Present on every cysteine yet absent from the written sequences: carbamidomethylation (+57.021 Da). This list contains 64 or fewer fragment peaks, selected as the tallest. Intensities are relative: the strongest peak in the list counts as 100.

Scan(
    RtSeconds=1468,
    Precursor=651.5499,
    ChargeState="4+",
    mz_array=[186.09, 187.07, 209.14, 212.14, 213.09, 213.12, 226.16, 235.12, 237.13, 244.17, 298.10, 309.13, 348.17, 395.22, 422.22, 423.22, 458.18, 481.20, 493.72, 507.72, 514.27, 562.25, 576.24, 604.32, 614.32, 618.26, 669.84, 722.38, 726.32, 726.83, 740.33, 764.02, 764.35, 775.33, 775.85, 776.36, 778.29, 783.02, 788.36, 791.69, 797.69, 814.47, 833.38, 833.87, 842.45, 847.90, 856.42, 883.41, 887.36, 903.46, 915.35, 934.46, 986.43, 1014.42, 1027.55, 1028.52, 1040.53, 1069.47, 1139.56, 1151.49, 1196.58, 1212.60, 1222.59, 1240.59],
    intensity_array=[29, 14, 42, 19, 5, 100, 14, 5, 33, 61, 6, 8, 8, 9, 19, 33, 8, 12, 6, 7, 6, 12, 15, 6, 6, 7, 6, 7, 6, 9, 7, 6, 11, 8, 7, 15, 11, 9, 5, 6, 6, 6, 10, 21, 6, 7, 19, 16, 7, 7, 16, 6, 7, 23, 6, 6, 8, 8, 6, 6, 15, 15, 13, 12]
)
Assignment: HVEDHCHVHPDADGYRPPVATPP [confident, 99%]
Modified residues: only the fixed ones | Chemical formula: C113H163N35O35S | Calculated monoisotopic mass: 2602.1772 Da | Error: -2.6 ppm | Bond coverage: 11 of 22 | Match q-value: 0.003 | Cleavage: one end was not made by the enzyme | Stretches of unproven order: H1-V2, E3-D4, P10-D13, G14-V19
Annotation: 209.14: a2, 213.12: y2, 237.13: b2, 348.17: b3-H2O, 458.18: b7 2+, 481.20: b4, 507.72: b8 2+, 576.24: b9 2+, 618.26: b5, 740.33: b19 3+, 764.02: b20 3+, 764.35: b20 3+ isotope, 775.33: b13 2+, 778.29: b6, 797.69: b21 3+, 887.36: a7, 915.35: b7, 986.43: a8, 1014.42: b8, 1151.49: b9

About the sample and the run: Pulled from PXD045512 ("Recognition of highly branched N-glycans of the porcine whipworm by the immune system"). The sample analysed here came from Trichuris suis. Proteins were cut into peptides with trypsin. Mass spectrometer: Q Exactive.